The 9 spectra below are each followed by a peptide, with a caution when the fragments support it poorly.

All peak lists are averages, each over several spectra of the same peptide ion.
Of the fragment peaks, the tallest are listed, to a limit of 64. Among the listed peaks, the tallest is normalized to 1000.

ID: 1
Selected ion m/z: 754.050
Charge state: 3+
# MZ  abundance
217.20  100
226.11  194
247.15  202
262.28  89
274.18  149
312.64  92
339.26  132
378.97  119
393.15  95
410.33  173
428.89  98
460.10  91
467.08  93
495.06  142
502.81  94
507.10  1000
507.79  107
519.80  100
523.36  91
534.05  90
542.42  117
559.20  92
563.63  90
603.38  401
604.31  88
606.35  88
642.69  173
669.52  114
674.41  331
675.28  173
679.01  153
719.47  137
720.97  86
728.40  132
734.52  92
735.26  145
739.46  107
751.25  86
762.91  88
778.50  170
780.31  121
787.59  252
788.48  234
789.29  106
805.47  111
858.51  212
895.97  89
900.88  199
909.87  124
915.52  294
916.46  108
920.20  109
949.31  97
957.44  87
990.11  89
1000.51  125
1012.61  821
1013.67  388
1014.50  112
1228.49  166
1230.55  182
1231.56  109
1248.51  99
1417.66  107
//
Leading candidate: LC(cam)GKFEPLSSEPGALAPLMDK
Assignment confidence: 99%
PTMs: carbamidomethylation on C2; Protein match: Endonuclease V (nfi, P68739)
Labelled peaks: 262.28 y2+; 274.18 b2+; 393.15 y3+; 507.10 y10++; 603.38 y5+; 604.31 y5+ isotope; 606.35 b5+; 674.41 y6+; 675.28 y6+ isotope; 728.40 b14-H2O++; 735.26 b6+; 787.59 y7+; 858.51 y8+; 915.52 y9+; 916.46 y9+ isotope; 1012.61 y10+; 1013.67 y10+ isotope

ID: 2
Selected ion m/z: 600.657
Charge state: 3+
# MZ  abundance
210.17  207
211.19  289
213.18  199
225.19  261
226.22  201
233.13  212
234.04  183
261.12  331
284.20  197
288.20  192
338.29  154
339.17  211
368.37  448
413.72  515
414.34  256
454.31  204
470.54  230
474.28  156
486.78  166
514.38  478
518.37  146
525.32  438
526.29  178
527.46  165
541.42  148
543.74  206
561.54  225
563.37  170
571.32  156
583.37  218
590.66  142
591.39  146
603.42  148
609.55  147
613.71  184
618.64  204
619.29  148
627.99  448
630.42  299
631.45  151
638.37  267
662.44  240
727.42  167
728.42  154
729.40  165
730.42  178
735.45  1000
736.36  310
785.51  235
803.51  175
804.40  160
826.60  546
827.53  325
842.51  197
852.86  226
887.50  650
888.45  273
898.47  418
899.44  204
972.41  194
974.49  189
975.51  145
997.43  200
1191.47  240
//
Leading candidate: LVAVGN(deam)TFVYPIAGYSK
Assignment confidence: 99%
PTMs: deamidation on N6; Protein match: D-methionine-binding lipoprotein MetQ (metQ, P28635)
Labelled peaks: 213.18 b2+; 284.20 b3+; 368.37 y7++; 454.31 y4+; 525.32 y5+; 526.29 y5+ isotope; 735.45 y7+; 736.36 y7+ isotope; 785.51 y15-H2O++ or b8-H2O+; 803.51 b8+; 898.47 y8+; 899.44 y8+ isotope; 997.43 y9+

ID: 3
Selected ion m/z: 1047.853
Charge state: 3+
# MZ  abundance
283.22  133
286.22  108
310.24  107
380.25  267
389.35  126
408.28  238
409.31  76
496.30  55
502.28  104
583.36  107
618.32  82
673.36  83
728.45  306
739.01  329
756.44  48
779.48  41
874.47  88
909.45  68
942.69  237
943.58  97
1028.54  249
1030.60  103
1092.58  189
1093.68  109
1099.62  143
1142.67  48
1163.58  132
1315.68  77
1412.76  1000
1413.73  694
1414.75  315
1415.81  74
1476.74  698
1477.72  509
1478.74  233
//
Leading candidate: LATMSNPVLMLSPGPGVPSEAGC(cam)M(ox)PELLTR
Assignment confidence: 90%
PTMs: carbamidomethylation on C23 and oxidation on M24; Protein match: Bifunctional protein TrpGD (trpGD, P00904)
Labelled peaks: 286.22 b3+; 389.35 y3+; 502.28 y4+; 618.32 b6+; 728.45 y6+; 739.01 y13++; 779.48 y14-H2O++; 909.45 b9-H2O+; 942.69 y18++; 1030.60 a10+; 1092.58 y9+; 1093.68 y9+ isotope; 1163.58 y10+; 1412.76 b14+; 1413.73 b14+ isotope; 1476.74 y13+; 1477.72 y13+ isotope

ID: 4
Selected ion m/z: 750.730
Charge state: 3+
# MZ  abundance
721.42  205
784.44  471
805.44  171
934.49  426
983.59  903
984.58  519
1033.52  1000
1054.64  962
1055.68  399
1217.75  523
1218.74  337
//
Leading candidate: EVYQSNVNVYASLLQAQPVK
Assignment confidence: 90%
PTMs: none
Labelled peaks: 721.42 b6+; 934.49 b8+; 983.59 y9+; 984.58 y9+ isotope; 1033.52 b9+; 1054.64 y10+; 1055.68 y10+ isotope; 1217.75 y11+; 1218.74 y11+ isotope

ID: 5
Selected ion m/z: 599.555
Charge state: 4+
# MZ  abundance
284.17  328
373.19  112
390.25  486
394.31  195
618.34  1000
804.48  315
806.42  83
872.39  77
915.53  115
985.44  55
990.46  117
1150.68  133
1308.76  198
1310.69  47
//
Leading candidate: ASPHDDDKPIL(+6)LPGEWEVNTR
Assignment confidence: 90%
PTMs: a heavy SILAC label on L11; Protein match: Hydroxycarboxylate dehydrogenase B (hcxB, P30178)
Labelled peaks: 373.19 y3-NH3+; 390.25 y3+; 618.34 y5+; 804.48 y6+; 915.53 y7-H2O+; 990.46 y8+; 1308.76 b12+

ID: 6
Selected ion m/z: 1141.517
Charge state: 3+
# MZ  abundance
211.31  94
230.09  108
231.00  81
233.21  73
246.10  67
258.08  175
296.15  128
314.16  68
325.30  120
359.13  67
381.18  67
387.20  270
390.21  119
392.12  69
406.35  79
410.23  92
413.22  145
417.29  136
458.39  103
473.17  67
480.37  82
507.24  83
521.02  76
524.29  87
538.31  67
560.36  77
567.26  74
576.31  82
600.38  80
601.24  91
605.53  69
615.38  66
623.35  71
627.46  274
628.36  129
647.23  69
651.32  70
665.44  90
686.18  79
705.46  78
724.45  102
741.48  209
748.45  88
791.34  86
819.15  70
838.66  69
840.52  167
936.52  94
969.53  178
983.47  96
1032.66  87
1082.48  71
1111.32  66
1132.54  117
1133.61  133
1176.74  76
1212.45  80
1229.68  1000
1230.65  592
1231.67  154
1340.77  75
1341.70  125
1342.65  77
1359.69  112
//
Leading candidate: N(deam)DLSYAGNFLNMMFSTPC(cam)EPYEVNPILER
Assignment confidence: 80%
Competing matches: NDLSYAGN(deam)FLNMMFSTPC(cam)EPYEVNPILER, 10%
Protein match: Citrate synthase (gltA, P0ABH7)
Labelled peaks (first sequence): 314.16 y5++; 413.22 b4-H2O+; 417.29 y3+; 576.31 b5-H2O+; 615.38 y10++; 627.46 y5+; 628.36 y5+ isotope; 647.23 b6-H2O+; 665.44 b6+; 724.45 y6-NH3+; 741.48 y6+; 840.52 y7+; 969.53 y8+; 983.47 b9+; 1132.54 y9+; 1229.68 y10+; 1230.65 y10+ isotope; 1340.77 y11-H2O+

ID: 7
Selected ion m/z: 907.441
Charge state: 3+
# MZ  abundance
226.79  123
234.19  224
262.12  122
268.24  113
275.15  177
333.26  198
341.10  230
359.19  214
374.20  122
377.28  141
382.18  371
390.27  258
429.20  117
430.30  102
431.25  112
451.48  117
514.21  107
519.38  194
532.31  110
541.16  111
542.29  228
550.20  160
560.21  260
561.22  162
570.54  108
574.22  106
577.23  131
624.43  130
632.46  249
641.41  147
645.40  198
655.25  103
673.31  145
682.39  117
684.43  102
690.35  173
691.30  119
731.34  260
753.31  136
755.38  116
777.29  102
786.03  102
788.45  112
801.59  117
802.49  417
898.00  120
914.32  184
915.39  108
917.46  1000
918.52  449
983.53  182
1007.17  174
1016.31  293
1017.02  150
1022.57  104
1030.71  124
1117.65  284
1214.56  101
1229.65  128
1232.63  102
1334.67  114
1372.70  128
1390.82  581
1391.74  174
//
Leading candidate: EN(deam)NFALPAVNC(cam)VGTDSIN(deam)AVLETAAK
Assignment confidence: 50%
Competing matches: ENN(deam)FALPAVNC(cam)VGTDSIN(deam)AVLETAAK, 45%
Protein match: Fructose-bisphosphate aldolase class 2 (fbaA, P0AB71)
Labelled peaks (first sequence): 341.10 b3-H2O+; 359.19 b3+; 390.27 y4+; 519.38 y5+; 560.21 b5-NH3+; 577.23 b5+; 632.46 y6+; 673.31 b6-NH3+; 690.35 b6+; 731.34 y7+; 802.49 y8+; 917.46 y9+; 918.52 y9+ isotope; 1007.17 y20-H2O++; 1016.31 y20++; 1030.71 y10+; 1117.65 y11+; 1214.56 b11-NH3+; 1232.63 y12+; 1372.70 y14-H2O+; 1390.82 y14+; 1391.74 y14+ isotope

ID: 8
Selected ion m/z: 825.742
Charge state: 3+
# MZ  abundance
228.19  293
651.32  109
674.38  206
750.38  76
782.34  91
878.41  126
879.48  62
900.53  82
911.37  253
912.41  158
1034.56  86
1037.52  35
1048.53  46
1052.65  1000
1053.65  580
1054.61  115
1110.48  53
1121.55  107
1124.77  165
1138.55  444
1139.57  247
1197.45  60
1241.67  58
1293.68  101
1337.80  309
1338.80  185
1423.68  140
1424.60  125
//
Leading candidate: NIVDGNHQMEPGMPESFNVL(+6)LK
Assignment confidence: 90%
PTMs: a heavy SILAC label on L20; Protein match: DNA-directed RNA polymerase subunit beta (rpoB, P0A8V2)
Labelled peaks: 228.19 b2+; 750.38 b7+; 878.41 b8+; 879.48 b8+ isotope; 1034.56 y9-H2O+; 1052.65 y9+; 1053.65 y9+ isotope; 1110.48 a10+; 1121.55 b10-NH3+; 1124.77 y20++; 1138.55 b10+; 1139.57 b10+ isotope; 1337.80 y12+; 1338.80 y12+ isotope; 1423.68 b13+; 1424.60 b13+ isotope

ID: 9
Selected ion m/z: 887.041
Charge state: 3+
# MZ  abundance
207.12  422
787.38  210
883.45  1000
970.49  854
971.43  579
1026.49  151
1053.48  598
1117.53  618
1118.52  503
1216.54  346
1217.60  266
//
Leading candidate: AYENSFSGNQDVMVM(ox)SPDSDFFR
Assignment confidence: 60%
Labelled peaks: 207.12 a2+; 883.45 y7+; 970.49 y8+ or b9+; 1117.53 y9+; 1118.52 y9+ isotope; 1216.54 y10+; 1217.60 y10+ isotope

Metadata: The specimen is from Escherichia coli. Fragmentation was done with HCD. Fragment masses are of low resolution, good to about 0.5 m/z.